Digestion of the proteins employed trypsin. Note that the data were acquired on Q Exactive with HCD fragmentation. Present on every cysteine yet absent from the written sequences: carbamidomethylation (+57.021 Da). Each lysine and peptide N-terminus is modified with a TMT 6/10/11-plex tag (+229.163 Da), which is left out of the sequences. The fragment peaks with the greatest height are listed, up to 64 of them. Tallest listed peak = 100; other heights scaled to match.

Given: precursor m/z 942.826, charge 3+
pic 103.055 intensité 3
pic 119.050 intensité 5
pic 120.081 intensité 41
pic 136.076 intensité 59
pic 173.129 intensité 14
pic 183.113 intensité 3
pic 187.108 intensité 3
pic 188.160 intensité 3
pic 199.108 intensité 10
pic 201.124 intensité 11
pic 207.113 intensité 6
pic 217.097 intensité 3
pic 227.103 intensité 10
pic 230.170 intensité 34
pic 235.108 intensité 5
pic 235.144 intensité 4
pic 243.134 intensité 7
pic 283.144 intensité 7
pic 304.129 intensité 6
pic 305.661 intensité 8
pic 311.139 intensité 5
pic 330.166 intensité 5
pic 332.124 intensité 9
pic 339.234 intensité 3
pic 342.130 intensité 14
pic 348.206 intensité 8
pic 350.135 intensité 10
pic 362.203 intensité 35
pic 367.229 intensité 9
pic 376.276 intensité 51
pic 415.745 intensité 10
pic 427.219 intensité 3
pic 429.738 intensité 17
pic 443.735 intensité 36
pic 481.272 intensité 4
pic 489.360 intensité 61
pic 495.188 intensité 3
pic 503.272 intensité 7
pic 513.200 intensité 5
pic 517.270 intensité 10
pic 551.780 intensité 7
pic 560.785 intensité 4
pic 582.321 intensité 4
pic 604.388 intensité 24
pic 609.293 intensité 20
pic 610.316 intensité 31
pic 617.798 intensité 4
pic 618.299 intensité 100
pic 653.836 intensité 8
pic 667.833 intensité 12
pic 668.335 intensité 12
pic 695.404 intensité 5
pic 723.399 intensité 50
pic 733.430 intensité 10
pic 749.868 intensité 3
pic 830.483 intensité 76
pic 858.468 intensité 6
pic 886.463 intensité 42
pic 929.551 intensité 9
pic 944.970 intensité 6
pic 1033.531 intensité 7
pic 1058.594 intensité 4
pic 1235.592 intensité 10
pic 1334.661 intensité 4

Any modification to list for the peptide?
Nope.

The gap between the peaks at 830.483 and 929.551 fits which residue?
The observed gap, 99.068, agrees with the residue mass of valine (V), 99.068.

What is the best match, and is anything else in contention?
HGGELYFSDVYASLEVPEDIK - very high, 99%

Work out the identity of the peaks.
376.28  y1
489.36  y2
604.39  y3
733.43  y4
830.48  y5
415.75  y5++
929.55  y6
1058.59  y7
367.23  b1
481.27  b3
610.32  b4
305.66  b4++
723.40  b5
362.20  b5++
886.46  b6
443.74  b6++
1033.53  b7
517.27  b7++
560.79  b8++
1235.59  b9
618.30  b9++
1334.66  b10
667.83  b10++
551.78  b8-H2O++
609.29  b9-H2O++
339.23  a1
582.32  a4
695.40  a5
858.47  a6
173.13  internal SL-CO
183.11  internal SL-H2O
199.11  internal PE-CO
201.12  internal SL
207.11  internal FS-CO
217.10  internal FS-H2O
227.10  internal PE
235.11  internal FS
243.13  internal EL
283.14  internal YF-CO
311.14  internal YF
330.17  internal SLE
332.12  internal FSD-H2O
342.13  internal PED
350.14  internal FSD
513.20  internal YFSD
120.08  imm(F)
136.08  imm(Y)
230.17  whole tag
668.34  b10++ isotope